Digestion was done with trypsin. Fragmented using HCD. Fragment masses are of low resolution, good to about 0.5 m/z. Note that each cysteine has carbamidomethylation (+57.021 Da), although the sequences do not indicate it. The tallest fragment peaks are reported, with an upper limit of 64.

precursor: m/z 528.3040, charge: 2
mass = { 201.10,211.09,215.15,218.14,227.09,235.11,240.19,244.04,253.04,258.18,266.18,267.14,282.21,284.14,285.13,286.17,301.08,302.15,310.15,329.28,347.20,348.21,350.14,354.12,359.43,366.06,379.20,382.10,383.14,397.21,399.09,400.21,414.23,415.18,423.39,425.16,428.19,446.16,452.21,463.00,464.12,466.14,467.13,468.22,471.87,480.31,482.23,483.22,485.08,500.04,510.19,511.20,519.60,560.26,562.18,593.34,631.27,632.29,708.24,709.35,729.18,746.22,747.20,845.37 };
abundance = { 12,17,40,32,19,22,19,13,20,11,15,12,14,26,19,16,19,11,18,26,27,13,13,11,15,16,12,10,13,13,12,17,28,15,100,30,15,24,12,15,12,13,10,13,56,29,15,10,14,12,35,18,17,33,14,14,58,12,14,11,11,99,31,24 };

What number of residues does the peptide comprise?
9 amino acid residues.

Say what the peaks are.
y(7)++ at 423.39, y(8)++ at 471.87, y(4)+ at 480.31, y(2)+ at 284.14, y(7)+ at 845.37, b(2)+ at 211.09, y(2)-H2O+ at 266.18, y(5)+ at 593.34, y(6)+ at 708.24, y(3)+ at 383.14

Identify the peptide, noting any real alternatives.
LPHDIPVHK, confident

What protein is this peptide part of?
Uncharacterized protein YqgN (yqgN, P54491), residues 167 to 175.